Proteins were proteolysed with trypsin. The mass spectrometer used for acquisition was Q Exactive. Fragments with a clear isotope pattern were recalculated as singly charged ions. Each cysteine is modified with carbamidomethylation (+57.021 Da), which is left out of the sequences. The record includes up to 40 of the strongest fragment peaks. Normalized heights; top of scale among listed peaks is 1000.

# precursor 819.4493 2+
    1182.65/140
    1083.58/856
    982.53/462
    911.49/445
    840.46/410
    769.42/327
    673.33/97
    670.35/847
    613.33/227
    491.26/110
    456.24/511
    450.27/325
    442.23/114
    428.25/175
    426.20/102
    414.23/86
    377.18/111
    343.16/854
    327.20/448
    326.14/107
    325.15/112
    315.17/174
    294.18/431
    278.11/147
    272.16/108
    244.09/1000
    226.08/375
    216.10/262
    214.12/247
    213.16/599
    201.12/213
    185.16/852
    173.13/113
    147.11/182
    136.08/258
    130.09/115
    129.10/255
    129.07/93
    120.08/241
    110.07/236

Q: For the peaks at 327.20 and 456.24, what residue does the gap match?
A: The residue matching the gap of 129.04 is glutamate (E), residue mass 129.04.

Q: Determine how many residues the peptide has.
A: Its length is 16 residues.

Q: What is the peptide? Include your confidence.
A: IVNEVTAAAVGYGVFK
P(correct): 0.99

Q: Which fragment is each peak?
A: 244.09 = internal NE, 1083.58 = y11, 343.16 = internal VNE, 185.16 = a2, 670.35 = y6, 213.16 = b2, 456.24 = b4, 982.53 = y10, 327.20 = b3, 911.49 = y9, 294.18 = y2, 840.46 = y8, 226.08 = internal NE-H2O, 769.42 = y7, 450.27 = y4, 216.10 = internal NE-CO, 136.08 = immonium Y, 129.10 = y1-H2O, 214.12 = internal VN, 120.08 = immonium F, 613.33 = y5, 201.12 = internal VT, 147.11 = y1, 428.25 = a4, 315.17 = internal TAAA, 278.11 = internal GYG, 1182.65 = y12, 130.09 = y1-NH3, 442.23 = internal VNEV, 173.13 = internal VT-CO, 325.15 = internal VNE-H2O, 377.18 = internal VGYG, 272.16 = internal VTA

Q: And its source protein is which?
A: Adenyl-nucleotide exchange factor (DASC09_043090, A0AAV5QQF8, Saccharomycopsis crataegensis), residues 170 to 185.